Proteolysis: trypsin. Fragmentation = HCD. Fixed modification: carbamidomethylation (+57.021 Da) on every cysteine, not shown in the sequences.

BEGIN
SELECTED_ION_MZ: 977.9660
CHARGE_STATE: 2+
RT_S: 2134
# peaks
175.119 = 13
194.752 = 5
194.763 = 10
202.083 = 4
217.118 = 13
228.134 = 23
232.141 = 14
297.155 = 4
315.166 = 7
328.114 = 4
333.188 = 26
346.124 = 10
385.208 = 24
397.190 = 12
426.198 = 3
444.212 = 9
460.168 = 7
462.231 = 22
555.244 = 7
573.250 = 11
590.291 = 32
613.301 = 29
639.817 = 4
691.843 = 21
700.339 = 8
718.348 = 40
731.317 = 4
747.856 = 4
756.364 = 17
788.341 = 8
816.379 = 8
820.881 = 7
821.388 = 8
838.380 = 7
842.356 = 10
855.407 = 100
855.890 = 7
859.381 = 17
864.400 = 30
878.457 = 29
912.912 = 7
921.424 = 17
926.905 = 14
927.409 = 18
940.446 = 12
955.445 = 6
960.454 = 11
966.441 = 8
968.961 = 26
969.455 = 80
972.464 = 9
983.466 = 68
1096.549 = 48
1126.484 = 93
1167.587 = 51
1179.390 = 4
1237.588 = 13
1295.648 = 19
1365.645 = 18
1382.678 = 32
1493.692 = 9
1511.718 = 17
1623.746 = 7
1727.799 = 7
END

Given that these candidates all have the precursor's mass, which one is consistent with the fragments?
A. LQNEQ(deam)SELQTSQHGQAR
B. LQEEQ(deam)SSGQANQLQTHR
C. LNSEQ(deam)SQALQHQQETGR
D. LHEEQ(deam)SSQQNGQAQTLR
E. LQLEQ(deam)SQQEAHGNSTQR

C
Ion matches (b and y): 3 for A, 2 for B, 29 for C, 2 for D and 3 for E.

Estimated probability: 99%
Ion assignments:
175.119  y1
202.083  NS internal
228.134  b2
232.141  y2
297.155  b3-18
315.166  b3
328.114  SEQ(deam)-18 internal
333.188  y3
346.124  SEQ(deam) internal
426.198  b4-18
444.212  b4
460.168  NSEQ(deam) internal
462.231  y4
555.244  b5-18
573.250  b5
590.291  y5
639.817  y11-17^2+
691.843  y12^2+
700.339  y6-18
718.348  y6
747.856  y13-17^2+
756.364  y13^2+
788.341  b7
820.881  y14^2+
821.388  y14^2+ iso1
838.380  y7-17
842.356  b8-17
855.407  y7
855.890  y15-17^2+
859.381  b8
864.400  y15^2+
912.912  y16-17^2+
921.424  y16^2+
955.445  b9-17
966.441  y8-17
968.961  precursor-18^2+
969.455  precursor-17^2+
972.464  b9
983.466  y8
1096.549  y9
1167.587  y10
1237.588  b11
1295.648  y11
1365.645  b12
1382.678  y12
1493.692  b13
1511.718  y13
1623.746  y14-17
1727.799  y15